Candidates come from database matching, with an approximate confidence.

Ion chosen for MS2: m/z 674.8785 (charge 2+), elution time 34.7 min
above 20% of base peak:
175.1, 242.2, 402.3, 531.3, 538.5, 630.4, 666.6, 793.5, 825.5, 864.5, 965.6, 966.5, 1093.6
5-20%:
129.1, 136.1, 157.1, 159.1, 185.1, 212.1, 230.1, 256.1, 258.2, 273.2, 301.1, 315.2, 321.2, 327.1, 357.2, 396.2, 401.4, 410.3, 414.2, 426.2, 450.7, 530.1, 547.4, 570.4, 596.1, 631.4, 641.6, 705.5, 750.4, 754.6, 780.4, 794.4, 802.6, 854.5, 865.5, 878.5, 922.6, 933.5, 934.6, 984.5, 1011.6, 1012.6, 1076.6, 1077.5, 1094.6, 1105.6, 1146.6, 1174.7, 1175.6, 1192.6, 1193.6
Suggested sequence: RSQVVIAAWYR
Estimated probability: 99%
Modifications: none; Calculated monoisotopic mass: 1347.7412 Da; Mass error: +1.0 ppm; Bond coverage: 8 of 10; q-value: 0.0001; Protein match: Unconventional myosin-Ib (Myo1b, P46735); Position in protein: 729-739; Taxon: Mus musculus
Fragment annotation:
175.1 → y1
825.5 → b8
129.1 → a1
157.1 → y1-H2O
136.1 → imm(Y)
1192.6 → y10
159.1 → imm(W)
1193.6 → y10 13C
1011.6 → b9
1174.7 → b10
321.2 → y2-NH3
1175.6 → b10 13C
1105.6 → y9
1146.6 → a10
878.5 → y7
570.4 → b5
754.6 → b7

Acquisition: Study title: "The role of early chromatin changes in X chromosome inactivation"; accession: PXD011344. The specimen is from Mus musculus. Recorded for this sample: strain: TX1072 female embryonic stem cell line or derived clone; material: embryonic stem cell nuclear extract; extract: anti-FLAG immunoprecipitation, on-bead digest. The digestion used trypsin. MS instrument: Orbitrap Fusion | fragmentation: HCD. Fragment m/z values are accurate only to about 0.5.